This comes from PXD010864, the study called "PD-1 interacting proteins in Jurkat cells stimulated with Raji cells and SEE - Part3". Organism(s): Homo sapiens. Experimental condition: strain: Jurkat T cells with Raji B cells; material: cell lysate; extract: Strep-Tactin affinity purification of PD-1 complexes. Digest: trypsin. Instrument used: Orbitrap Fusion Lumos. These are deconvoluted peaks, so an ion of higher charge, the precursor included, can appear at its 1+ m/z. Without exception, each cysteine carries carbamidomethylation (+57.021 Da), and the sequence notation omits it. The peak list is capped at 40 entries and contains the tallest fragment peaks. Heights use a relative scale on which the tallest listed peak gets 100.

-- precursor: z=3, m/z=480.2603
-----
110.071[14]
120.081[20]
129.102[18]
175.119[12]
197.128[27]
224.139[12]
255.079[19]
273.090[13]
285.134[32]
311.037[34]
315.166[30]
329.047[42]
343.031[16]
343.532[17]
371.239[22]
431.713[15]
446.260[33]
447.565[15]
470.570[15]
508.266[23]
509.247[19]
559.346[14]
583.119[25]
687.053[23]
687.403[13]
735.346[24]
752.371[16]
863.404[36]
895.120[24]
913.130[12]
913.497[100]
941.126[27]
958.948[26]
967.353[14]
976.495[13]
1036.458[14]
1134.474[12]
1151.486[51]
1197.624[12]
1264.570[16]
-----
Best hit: QLFHPEQLIT(fo)GK 30%; alternatively QIFHPEQLIT(fo)GK 10%; alternatively anything else 60%
The sequence fits with Ile and with Leu.
Precursor neutral mass: 1437.759 Da
Assigned peaks, assuming the first: y8 (913.497) | b7-NH3 (863.404) | y4 (446.260) | internal FH (285.134) | y3-H2O (315.166) | b6-NH3 (735.346) | b4-H2O (508.266) | immonium F (120.081) | b4-NH3 (509.247) | y1-H2O (129.102) | b6 (752.371) | b7-H2O²⁺ (431.713) | immonium H (110.071) | y5 (559.346) | b8-NH3 (976.495) | y6 (687.403) | y10 (1197.624) | b2-H2O (224.139)